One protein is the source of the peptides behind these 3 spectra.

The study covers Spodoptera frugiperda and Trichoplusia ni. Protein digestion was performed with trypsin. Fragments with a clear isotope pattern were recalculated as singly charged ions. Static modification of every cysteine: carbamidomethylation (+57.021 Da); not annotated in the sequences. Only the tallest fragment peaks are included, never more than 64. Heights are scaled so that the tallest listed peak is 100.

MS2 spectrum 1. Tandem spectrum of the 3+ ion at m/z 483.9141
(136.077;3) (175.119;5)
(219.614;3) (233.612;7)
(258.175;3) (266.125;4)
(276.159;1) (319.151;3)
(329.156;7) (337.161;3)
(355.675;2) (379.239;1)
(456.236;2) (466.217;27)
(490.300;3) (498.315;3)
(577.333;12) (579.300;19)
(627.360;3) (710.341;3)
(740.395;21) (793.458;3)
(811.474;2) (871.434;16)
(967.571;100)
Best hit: RGDHLMYSTITR
How sure: 99%
What each peak is:
(136.077;3) [Imm-Y] (175.119;5) [y1]
(219.614;3) [?] (233.612;7) [b4(2+)]
(258.175;3) [?] (266.125;4) [?]
(276.159;1) [?] (319.151;3) [?]
(329.156;7) [b3] (337.161;3) [?]
(355.675;2) [b6(2+)] (379.239;1) [?]
(456.236;2) [?] (466.217;27) [b4]
(490.300;3) [y4] (498.315;3) [?]
(577.333;12) [y5] (579.300;19) [b5]
(627.360;3) [?] (710.341;3) [b6]
(740.395;21) [y6] (793.458;3) [?]
(811.474;2) [?] (871.434;16) [y7]
(967.571;100) [?]

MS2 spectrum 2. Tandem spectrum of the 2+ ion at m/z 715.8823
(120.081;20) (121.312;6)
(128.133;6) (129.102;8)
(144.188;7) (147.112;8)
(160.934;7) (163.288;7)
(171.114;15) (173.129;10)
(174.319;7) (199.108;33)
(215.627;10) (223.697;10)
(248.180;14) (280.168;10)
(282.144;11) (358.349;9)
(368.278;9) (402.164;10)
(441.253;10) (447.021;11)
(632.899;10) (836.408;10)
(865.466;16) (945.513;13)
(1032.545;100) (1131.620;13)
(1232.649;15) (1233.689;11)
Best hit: TPTVSYLVEFFK
How sure: 99%
What each peak is:
(120.081;20) [Imm-F] (121.312;6) [?]
(128.133;6) [?] (129.102;8) [y1-H2O]
(144.188;7) [?] (147.112;8) [y1]
(160.934;7) [?] (163.288;7) [?]
(171.114;15) [a2] (173.129;10) [?]
(174.319;7) [?] (199.108;33) [b2]
(215.627;10) [?] (223.697;10) [?]
(248.180;14) [?] (280.168;10) [?]
(282.144;11) [b3-H2O] (358.349;9) [?]
(368.278;9) [?] (402.164;10) [?]
(441.253;10) [y3] (447.021;11) [?]
(632.899;10) [?] (836.408;10) [?]
(865.466;16) [?] (945.513;13) [y7]
(1032.545;100) [y8] (1131.620;13) [y9]
(1232.649;15) [y10] (1233.689;11) [?]

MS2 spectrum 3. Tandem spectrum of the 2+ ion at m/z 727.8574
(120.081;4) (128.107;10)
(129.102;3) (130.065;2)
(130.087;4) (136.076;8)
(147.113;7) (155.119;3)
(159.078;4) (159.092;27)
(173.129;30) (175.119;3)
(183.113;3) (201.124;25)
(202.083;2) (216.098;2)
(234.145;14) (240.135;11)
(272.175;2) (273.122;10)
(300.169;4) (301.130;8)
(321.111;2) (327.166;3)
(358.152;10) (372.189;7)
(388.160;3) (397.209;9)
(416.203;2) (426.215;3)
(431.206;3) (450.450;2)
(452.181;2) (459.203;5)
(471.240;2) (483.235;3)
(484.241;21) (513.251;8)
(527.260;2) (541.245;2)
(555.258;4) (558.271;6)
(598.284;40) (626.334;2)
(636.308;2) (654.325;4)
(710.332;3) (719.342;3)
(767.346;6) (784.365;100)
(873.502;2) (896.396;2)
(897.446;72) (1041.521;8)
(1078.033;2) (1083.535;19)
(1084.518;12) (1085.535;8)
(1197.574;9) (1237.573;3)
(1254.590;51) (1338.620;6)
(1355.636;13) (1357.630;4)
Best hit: VTGNWLWNSYSK
How sure: 99%
What each peak is:
(120.081;4) [?] (128.107;10) [?]
(129.102;3) [y1-H2O] (130.065;2) [?]
(130.087;4) [y1-NH3] (136.076;8) [Imm-Y]
(147.113;7) [y1] (155.119;3) [?]
(159.078;4) [internal TG] (159.092;27) [Imm-W]
(173.129;30) [a2] (175.119;3) [?]
(183.113;3) [b2-H2O] (201.124;25) [b2]
(202.083;2) [internal NS] (216.098;2) [?]
(234.145;14) [y2] (240.135;11) [b3-H2O]
(272.175;2) [internal WL-CO] (273.122;10) [internal TGN]
(300.169;4) [internal WL] (301.130;8) [internal NW]
(321.111;2) [?] (327.166;3) [?]
(358.152;10) [internal GNW] (372.189;7) [b4]
(388.160;3) [internal WNS] (397.209;9) [y3]
(416.203;2) [?] (426.215;3) [?]
(431.206;3) [?] (450.450;2) [?]
(452.181;2) [internal NSYS] (459.203;5) [internal TGNW]
(471.240;2) [internal GNWL] (483.235;3) [?]
(484.241;21) [y4] (513.251;8) [?]
(527.260;2) [?] (541.245;2) [b5-NH3]
(555.258;4) [?] (558.271;6) [b5]
(598.284;40) [y5] (626.334;2) [?]
(636.308;2) [?] (654.325;4) [b6-NH3]
(710.332;3) [?] (719.342;3) [precursor-NH3(2+)]
(767.346;6) [?] (784.365;100) [y6]
(873.502;2) [?] (896.396;2) [?]
(897.446;72) [y7] (1041.521;8) [?]
(1078.033;2) [?] (1083.535;19) [y8]
(1084.518;12) [?] (1085.535;8) [?]
(1197.574;9) [y9] (1237.573;3) [y10-NH3]
(1254.590;51) [y10] (1338.620;6) [y11-NH3]
(1355.636;13) [y11] (1357.630;4) [?]

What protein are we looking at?
Acyl-coenzyme A oxidase (LOC113496636, A0A7E5VTP0, Trichoplusia ni).

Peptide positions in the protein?
VTGNWLWNSYSK (357-368), TPTVSYLVEFFK (463-474), RGDHLMYSTITR (578-589).

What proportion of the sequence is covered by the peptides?
36/670 residues (5%).